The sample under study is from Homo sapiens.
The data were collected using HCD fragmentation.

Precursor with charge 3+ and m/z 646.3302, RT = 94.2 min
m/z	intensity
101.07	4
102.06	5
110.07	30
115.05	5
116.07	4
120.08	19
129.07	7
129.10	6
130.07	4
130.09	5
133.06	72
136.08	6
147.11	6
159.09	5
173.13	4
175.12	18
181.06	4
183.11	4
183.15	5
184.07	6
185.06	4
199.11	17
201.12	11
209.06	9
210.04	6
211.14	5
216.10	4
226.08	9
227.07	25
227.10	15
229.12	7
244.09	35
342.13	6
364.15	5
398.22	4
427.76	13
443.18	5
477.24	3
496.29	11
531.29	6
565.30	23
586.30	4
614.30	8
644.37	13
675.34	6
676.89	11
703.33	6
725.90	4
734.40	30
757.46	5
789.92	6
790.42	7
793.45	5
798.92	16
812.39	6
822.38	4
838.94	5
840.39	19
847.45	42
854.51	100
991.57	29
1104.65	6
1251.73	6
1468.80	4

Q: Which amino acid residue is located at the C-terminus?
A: Arginine [R].

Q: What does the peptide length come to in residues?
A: The peptide has 16 residues.

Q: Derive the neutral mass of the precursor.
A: By the relation M = (m/z − 1.00728) × 3, M is 1935.969 Da.

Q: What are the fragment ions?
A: y1 175.12 | y4 531.29 | y5 644.37 | y6 757.46 | y7 854.51 | y7^2 427.76 | y8 991.57 | y8^2 496.29 | y9 1104.65 | y10 1251.73 | y11^2 676.89 | y12^2 734.40 | y13^2 798.92 | y14^2 847.45 | y14^3 565.30 | b2 244.09 | y13-H2O^2 789.92 | y14-NH3^2 838.94 | b2-H2O 226.08 | b2-NH3 227.07 | a2 216.10 | internal PI-CO 183.15 | internal PE-CO 199.11 | internal ID-CO 201.12 | internal PI 211.14 | internal PE 227.10 | internal ID 229.12 | internal PEN(deam) 342.13 | internal N(deam)TF 364.15 | internal FLH 398.22 | internal PEN(deam)T 443.18 | internal N(deam)TFL 477.24 | internal PEN(deam)TFL 703.33 | imm Q 101.07 | imm E 102.06 | imm H 110.07 | imm F 120.08 | y13-H2O^2 isotope 790.42

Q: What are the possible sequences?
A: DQPEN(deam)TFLHPIIQIDR, 99%